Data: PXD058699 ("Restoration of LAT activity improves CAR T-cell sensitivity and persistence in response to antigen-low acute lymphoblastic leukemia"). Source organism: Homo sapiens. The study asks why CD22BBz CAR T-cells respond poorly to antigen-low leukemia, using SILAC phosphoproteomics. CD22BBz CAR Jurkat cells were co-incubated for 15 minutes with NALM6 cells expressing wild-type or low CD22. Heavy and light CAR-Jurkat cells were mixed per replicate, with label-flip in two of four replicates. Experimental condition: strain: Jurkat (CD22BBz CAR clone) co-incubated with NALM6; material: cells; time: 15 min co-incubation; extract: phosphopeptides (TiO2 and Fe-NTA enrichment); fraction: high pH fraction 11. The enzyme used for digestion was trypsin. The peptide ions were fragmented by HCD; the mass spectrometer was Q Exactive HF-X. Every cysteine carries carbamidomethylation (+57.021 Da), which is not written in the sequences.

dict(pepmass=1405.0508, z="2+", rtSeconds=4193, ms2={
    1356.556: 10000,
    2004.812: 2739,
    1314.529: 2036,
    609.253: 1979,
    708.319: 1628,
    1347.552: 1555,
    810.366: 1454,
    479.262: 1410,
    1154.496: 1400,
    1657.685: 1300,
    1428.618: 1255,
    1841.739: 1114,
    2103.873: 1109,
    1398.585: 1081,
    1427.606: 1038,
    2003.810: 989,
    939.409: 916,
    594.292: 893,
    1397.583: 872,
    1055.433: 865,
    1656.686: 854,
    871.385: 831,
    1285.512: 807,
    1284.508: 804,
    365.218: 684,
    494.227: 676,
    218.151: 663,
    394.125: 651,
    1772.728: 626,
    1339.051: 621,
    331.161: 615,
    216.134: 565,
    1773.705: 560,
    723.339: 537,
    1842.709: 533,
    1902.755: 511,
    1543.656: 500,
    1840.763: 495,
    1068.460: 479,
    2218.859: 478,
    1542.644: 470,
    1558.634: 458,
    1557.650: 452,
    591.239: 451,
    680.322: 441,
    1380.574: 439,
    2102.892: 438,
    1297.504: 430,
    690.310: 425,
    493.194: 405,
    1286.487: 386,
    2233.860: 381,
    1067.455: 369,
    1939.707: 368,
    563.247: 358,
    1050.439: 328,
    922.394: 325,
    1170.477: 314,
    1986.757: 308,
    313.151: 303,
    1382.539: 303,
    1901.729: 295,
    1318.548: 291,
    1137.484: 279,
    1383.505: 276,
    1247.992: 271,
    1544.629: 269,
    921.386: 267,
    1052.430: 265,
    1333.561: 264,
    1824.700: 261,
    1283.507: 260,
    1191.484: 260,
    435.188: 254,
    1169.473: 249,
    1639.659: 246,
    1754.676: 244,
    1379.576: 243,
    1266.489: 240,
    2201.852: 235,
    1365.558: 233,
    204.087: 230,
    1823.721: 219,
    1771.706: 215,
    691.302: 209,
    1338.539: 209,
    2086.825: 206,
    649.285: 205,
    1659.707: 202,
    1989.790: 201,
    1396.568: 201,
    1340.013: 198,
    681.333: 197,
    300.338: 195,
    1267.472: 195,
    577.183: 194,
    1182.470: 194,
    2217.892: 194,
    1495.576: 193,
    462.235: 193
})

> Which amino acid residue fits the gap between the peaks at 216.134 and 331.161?
A gap of 115.027 fits aspartate (D), residue mass 115.027.

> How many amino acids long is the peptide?
Peptide length = 23 residues.

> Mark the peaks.
218.15 → y2
365.22 → y3
479.26 → y4
594.29 → y5
723.34 → y6
810.37 → y7
939.41 → y8
1067.46 → y9
1154.50 → y10
1314.53 → y11
1427.61 → y12
1542.64 → y13
1656.69 → y14
1771.71 → y15
1297.50 → y21 2+
216.13 → b2
331.16 → b3
494.23 → b4
609.25 → b5
708.32 → b6
871.39 → b7
1267.47 → b10
1495.58 → b12
462.24 → y4-NH3
921.39 → y8-H2O
922.39 → y8-NH3
1050.44 → y9-NH3
1137.48 → y10-NH3
1639.66 → y14-NH3
1754.68 → y15-NH3
2003.81 → y17-H3PO4
2102.89 → y18-H3PO4
2217.89 → y19-H3PO4
313.15 → b3-H2O
591.24 → b5-H2O
690.31 → b6-H2O
691.30 → b6-NH3
1055.43 → b9-H3PO4
1169.47 → b10-H3PO4
1284.51 → b11-H3PO4
1397.58 → b12-H3PO4
1772.73 → b15-H3PO4
1901.73 → b16-H3PO4
680.32 → a6
394.13 → internal DYD
493.19 → internal DYDV
1068.46 → y9 isotope
1170.48 → b10-H3PO4 isotope
1285.51 → b11-H3PO4 isotope
1398.59 → b12-H3PO4 isotope
1428.62 → y12 isotope
1543.66 → y13 isotope
1657.69 → y14 isotope

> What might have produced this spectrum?
1. SKDYDVYS[+79.9663]DNDICSQESEDNFAK [secure, 99%]